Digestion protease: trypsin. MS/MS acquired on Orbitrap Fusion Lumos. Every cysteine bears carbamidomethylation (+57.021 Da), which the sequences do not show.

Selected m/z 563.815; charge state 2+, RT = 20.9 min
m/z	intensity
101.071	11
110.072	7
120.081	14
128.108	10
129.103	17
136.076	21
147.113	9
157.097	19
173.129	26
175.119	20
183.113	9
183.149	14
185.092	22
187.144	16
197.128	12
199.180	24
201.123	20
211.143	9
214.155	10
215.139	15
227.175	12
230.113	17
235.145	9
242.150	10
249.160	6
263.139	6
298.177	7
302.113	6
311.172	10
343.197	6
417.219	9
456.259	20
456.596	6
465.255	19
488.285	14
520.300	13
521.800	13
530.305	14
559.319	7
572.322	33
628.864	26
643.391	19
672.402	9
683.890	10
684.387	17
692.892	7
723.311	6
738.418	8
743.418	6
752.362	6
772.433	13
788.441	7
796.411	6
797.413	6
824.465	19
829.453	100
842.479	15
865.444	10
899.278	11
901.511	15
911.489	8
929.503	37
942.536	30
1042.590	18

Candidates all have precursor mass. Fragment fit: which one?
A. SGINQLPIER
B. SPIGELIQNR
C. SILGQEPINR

B: SPIGELIQNR. Matched b and y fragment ions: 2 for A, 10 for B and 3 for C.

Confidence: firm
Ions assigned:
- Q immonium, 101.071
- a2, 157.097
- y1, 175.119
- b2, 185.092
- b3, 298.177
- y3, 417.219
- y9 2+, 520.300
- y4, 530.305
- y5, 643.391
- y6, 772.433
- y7, 829.453
- y8, 942.536